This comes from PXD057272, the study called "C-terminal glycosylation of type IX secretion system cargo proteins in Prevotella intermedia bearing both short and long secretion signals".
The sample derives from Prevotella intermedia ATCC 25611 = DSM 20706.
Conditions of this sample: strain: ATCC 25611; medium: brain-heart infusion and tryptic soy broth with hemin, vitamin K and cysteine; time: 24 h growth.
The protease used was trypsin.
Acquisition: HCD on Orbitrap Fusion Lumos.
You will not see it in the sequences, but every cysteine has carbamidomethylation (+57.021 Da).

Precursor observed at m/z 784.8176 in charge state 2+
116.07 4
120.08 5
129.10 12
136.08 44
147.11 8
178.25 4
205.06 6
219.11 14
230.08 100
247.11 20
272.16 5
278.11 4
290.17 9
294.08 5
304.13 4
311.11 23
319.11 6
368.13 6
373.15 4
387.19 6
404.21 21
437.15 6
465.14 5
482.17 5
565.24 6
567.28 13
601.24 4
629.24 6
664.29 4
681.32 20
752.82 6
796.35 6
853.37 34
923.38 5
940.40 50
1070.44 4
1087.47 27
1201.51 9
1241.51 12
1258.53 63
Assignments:
147.11	y1
290.17	y2
404.21	y3
567.28	y4
681.32	y5
796.35	y6
853.37	y7
940.40	y8
1087.47	y9
1201.51	y10
1258.53	y11
311.11	b2
368.13	b3
482.17	b4
629.24	b5
129.10	y1-H2O
272.16	y2-H2O
387.19	y3-NH3
664.29	y5-NH3
923.38	y8-NH3
1070.44	y9-NH3
1241.51	y11-NH3
247.11	b2-CH4SO
304.13	b3-CH4SO
465.14	b4-NH3
565.24	b5-CH4SO
601.24	a5
752.82	prec-CH4SO^2
205.06	internal-M(+15.99)G
278.11	internal-NY
319.11	internal-M(+15.99)GN
120.08	imm. F
136.08	imm. Y
Interpretation: YM(+15.99)GNFSGDNYNE(+14.02)K
Certainty: 90%
Next best: none found
Modified residues: oxidation on M2 and methylation on E12; Mass error: -2.7 ppm; Matched intensity: 77%; Backbone bonds with an ion: 11 of 12; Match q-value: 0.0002; Neutral mass: 1567.621 Da